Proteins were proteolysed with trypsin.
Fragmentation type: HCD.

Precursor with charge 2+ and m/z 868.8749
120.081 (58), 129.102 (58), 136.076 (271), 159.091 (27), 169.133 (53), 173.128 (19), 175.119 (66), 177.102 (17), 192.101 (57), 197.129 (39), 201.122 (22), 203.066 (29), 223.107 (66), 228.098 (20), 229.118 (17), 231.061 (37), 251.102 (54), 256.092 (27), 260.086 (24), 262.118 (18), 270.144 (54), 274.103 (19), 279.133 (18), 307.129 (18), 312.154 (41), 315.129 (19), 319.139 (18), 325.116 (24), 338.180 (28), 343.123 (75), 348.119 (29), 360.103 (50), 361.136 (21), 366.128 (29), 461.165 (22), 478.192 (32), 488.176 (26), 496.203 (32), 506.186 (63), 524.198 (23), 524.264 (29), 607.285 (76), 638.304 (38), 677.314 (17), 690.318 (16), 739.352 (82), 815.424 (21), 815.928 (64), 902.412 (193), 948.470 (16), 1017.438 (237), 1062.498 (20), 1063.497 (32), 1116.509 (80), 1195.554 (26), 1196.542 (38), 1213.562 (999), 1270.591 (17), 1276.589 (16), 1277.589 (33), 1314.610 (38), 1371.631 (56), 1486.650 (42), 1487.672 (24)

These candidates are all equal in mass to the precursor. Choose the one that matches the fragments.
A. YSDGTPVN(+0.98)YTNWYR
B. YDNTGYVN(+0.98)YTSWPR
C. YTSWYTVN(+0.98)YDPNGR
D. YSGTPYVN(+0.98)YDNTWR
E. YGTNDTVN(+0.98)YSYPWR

A fits best. Matched b and y ions: 16 for A, 1 for B, 1 for C, 3 for D and 1 for E.

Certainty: 0.99
Peak labels: y9 1213.562, Imm-Y 136.076, y7 1017.438, y6 902.412, y5 739.352, y8 1116.509, y9++ 607.285, y1 175.119, a2 223.107, b5-H2O 506.186, y11 1371.631, b2 251.102, internal PV-CO 169.133, y12 1486.650, internal PVN(+0.98) 312.154, internal PV 197.129, y9-NH3 1196.542, y4 638.304, y10 1314.610, a5 496.203, b3-H2O 348.119, y3 524.264, internal SD 203.066, b3 366.128, y2 338.180, Imm-W 159.091, internal DGT-H2O 256.092, y9-H2O 1195.554, internal SDG 260.086, b5 524.198, internal SDGT 361.136, internal DGT 274.103, y11-H2O++ 677.314